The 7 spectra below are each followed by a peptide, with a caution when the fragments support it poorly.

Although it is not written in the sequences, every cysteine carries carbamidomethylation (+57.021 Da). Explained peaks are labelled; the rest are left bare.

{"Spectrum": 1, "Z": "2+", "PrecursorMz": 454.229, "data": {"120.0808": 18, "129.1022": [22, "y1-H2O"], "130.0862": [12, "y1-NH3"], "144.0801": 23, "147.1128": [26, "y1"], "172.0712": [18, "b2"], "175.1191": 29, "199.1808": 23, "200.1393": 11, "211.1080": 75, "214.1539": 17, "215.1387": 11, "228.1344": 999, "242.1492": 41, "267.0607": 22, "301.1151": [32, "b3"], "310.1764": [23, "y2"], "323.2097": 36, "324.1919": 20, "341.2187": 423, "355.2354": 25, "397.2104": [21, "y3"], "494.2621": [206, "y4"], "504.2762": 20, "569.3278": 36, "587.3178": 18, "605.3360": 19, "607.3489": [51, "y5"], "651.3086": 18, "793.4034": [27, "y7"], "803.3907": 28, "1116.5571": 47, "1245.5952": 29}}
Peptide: NGEIPSYK, confident
Matched intensity: 18%; Bond coverage: 7 of 7; Source protein: DnaJ homolog subfamily C member 9 (LOC113500670, A0A7E5W9L2)

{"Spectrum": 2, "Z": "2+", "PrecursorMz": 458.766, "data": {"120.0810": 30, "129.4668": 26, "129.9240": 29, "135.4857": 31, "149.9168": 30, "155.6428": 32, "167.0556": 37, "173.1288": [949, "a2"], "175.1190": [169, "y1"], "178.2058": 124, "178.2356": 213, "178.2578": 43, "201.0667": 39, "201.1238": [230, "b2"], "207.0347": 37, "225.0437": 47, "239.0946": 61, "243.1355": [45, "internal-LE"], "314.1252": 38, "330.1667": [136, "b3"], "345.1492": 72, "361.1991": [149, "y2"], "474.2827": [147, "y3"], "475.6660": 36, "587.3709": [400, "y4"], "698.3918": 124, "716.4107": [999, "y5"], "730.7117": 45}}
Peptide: SLELLWR, fairly confident
Matched intensity: 75%; Bond coverage: 5 of 6

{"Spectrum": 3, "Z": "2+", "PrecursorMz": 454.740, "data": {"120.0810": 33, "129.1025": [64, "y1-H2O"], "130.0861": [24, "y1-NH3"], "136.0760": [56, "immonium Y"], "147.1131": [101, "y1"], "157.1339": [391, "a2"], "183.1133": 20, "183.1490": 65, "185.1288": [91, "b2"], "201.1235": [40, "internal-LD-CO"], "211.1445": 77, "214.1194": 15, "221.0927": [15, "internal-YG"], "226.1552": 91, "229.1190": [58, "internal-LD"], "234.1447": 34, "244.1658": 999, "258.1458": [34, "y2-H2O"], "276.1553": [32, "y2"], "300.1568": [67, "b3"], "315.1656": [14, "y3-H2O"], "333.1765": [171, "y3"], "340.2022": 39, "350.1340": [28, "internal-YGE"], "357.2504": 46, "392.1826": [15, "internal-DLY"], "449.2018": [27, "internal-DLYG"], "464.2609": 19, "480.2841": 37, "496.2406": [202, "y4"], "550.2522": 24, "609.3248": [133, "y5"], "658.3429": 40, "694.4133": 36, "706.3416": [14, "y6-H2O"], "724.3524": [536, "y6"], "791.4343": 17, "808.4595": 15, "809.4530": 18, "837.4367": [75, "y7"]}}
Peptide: ALDLYGEK, confident
Matched intensity: 57%; Bond coverage: 7 of 7

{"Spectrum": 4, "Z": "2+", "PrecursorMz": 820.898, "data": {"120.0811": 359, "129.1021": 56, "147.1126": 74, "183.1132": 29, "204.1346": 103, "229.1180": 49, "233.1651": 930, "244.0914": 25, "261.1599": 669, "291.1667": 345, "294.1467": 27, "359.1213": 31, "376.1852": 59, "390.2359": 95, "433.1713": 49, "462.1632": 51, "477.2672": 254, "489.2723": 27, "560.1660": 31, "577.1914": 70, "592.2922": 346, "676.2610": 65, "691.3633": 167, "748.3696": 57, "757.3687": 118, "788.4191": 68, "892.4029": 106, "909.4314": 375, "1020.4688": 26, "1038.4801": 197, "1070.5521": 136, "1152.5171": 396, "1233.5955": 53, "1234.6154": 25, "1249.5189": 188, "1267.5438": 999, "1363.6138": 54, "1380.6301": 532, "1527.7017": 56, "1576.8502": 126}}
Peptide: unknown

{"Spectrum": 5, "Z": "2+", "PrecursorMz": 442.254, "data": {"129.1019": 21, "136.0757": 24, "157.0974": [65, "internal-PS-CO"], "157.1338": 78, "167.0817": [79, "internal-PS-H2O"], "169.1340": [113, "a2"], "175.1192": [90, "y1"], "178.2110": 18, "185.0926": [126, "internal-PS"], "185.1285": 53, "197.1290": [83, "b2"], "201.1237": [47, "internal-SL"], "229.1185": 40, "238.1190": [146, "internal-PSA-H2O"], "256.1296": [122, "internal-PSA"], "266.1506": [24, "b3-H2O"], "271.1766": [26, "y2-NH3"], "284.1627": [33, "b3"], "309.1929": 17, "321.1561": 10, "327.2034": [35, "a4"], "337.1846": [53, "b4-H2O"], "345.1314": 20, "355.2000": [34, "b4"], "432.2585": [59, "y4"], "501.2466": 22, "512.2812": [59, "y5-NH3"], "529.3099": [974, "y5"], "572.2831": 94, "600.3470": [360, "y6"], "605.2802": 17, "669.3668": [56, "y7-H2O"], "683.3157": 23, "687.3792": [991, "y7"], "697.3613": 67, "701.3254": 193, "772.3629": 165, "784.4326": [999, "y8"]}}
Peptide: VPSAPGSLR, confident
Matched intensity: 84%; Bond coverage: 6 of 8

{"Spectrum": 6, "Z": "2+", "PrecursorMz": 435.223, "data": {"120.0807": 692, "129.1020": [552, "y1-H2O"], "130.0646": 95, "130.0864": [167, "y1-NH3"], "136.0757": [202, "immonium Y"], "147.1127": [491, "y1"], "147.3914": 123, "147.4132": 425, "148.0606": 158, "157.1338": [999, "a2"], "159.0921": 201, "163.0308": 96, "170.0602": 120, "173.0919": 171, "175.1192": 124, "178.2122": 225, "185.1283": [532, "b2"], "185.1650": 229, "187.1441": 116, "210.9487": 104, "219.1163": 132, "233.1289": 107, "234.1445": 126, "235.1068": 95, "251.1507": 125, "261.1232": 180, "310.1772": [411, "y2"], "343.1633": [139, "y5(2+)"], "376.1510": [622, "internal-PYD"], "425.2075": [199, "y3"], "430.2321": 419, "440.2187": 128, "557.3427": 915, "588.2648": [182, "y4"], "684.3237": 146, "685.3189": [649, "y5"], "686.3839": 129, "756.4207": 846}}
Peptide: IAPYDYK, fairly confident
Matched intensity: 45%; Bond coverage: 5 of 6

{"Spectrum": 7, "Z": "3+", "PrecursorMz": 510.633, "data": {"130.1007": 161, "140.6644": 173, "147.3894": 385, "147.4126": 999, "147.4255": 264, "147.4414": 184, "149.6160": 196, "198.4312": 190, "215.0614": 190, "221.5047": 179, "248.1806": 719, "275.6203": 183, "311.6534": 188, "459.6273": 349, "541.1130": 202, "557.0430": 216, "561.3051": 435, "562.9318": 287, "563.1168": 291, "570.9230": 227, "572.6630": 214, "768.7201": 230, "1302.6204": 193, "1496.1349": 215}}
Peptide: unidentified

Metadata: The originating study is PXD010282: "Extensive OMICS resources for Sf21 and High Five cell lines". Organisms in this study: Spodoptera frugiperda and Trichoplusia ni. The digesting enzyme was trypsin. Processing: isotope clusters collapsed and converted to charge 1; other peaks left as measured.